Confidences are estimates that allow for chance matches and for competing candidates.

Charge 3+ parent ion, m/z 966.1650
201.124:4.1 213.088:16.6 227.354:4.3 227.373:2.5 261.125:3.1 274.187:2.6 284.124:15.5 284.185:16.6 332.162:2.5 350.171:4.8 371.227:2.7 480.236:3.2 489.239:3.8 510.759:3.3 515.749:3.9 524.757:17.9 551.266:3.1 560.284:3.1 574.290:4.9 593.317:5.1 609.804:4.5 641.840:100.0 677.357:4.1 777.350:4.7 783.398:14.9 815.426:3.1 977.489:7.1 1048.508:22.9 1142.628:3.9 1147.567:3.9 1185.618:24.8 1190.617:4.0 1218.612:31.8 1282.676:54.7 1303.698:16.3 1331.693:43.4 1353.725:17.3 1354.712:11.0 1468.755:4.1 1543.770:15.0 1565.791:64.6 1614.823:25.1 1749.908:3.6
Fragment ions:
641.84: y12++
1565.79: y15+
1282.68: y12+
1331.69: b13+
1218.61: b12+
1614.82: b16+
1185.62: y11+
1048.51: b10+
524.76: b10++
1353.73: y13+
213.09: internal PD
1303.70: a13+
284.12: internal PDA
1543.77: b15+
783.40: y15++
593.32: y11++
574.29: b11++
777.35: b7+
609.80: b12++
201.12: internal SL
1468.76: y14+
677.36: y13++
1190.62: a12+
1147.57: b11+
515.75: b10-H2O++
489.24: b9++
1749.91: y17+
480.24: b9-H2O++
371.23: internal VSLA
274.19: y2+
Putative IDs: {"YRDGEGVSLAVALPDAPPNSTNLGEVVR": "probable"}
Modifications: none
Molecular formula: C125H202N36O43
Monoisotopic mass: 2895.4726 Da
Precursor error: +0.2 ppm
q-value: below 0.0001
Source protein: Lipoprotein (MXAN_2866, Q1D8E6)
Observed mass: 2895.473 Da
Order not shown by the fragments: Y1-V7, S8-L9, P18-V26, V27-R28

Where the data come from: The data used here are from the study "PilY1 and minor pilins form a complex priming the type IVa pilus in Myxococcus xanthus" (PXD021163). The sample derives from Myxococcus xanthus DK 1622. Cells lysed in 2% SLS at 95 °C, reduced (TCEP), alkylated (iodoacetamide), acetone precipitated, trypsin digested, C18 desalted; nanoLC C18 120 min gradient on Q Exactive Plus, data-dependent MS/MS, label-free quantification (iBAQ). The sample: strain: DK1622 derivative. Peptides were generated by digestion with trypsin.